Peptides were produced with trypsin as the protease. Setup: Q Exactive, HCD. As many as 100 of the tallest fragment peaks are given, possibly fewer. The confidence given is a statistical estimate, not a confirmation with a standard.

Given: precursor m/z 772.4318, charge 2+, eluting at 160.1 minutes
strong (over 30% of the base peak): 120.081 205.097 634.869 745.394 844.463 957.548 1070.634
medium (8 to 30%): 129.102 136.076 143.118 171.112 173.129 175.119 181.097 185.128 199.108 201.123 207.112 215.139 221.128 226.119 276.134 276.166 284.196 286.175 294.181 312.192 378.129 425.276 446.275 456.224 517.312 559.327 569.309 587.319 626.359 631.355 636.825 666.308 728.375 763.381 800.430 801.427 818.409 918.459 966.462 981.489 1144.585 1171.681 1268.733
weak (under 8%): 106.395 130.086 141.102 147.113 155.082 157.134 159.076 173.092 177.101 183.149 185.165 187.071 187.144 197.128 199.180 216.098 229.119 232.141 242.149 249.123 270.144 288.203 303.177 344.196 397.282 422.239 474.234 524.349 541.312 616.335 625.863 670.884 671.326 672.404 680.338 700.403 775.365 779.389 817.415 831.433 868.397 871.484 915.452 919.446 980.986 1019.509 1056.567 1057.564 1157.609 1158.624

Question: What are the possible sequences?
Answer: FGAPTILVNNAGITR
Reliability: high, 99%
Close rivals: none close

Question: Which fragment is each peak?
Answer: 175.119 y1, 276.166 y2, 446.275 y4, 517.312 y5, 631.355 y6, 745.394 y7, 844.463 y8, 957.548 y9, 1070.634 y10, 1171.681 y11, 1268.733 y12, 634.869 y12²⁺, 205.097 b2, 276.134 b3, 474.234 b5, 587.319 b6, 700.403 b7, 728.375 y7-NH3, 625.863 y12-H2O²⁺, 626.359 y12-NH3²⁺, 456.224 b5-H2O, 569.309 b6-H2O, 177.101 a2, 559.327 a6, 672.404 a7, 143.118 internal-GI-CO, 171.112 internal-GI, 181.097 internal-PT-H2O, 187.144 internal-TI-CO, 197.128 internal-TI-H2O, 199.108 internal-PT, 215.139 internal-TI, 226.119 internal-GAP, 242.149 internal-AGI, 270.144 internal-APT, 294.181 internal-PTI-H2O, 312.192 internal-PTI, 425.276 internal-PTIL, 120.081 imm(F)

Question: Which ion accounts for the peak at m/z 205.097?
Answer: The peak at m/z 205.097 belongs to b2, i.e. the first 2 residues (FG), charge 1+.

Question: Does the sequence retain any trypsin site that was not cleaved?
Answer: Count: 0.

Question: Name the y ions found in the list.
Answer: y1, y2, y4, y5, y6, y7, y8, y9, y10, y11 and y12.

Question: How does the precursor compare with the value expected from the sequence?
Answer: The theoretical m/z is 772.4332, which gives an error of -1.8 ppm.